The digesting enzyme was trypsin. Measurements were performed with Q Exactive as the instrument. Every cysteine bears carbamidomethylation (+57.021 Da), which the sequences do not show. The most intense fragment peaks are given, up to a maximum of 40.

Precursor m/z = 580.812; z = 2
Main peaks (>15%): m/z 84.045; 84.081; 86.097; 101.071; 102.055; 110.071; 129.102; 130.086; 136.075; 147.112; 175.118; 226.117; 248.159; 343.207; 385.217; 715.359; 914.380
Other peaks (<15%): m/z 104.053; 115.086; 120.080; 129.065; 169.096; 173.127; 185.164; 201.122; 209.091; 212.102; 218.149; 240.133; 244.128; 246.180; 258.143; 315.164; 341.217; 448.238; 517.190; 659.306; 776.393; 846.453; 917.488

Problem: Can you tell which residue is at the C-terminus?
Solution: That is lysine (K).

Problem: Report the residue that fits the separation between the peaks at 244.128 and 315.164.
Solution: The observed gap, 71.036, agrees with the residue mass of alanine (A), 71.037.

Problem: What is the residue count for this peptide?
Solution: The peptide has 11 residues.

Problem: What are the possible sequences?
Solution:
1. DKADALVAETK: firm

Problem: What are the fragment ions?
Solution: 147.112 = y1; 248.159 = y2; 448.238 = y4; 846.453 = y8; 917.488 = y9; 244.128 = b2; 315.164 = b3; 129.102 = y1-H2O; 130.086 = y1-NH3; 226.117 = b2-H2O; 84.045 = immonium E-H2O; 84.081 = immonium K-NH3; 86.097 = immonium L/I; 102.055 = immonium E

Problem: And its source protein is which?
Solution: PYD and CARD domain containing (LOC115567534, A0A671Y652), residues 76 to 86.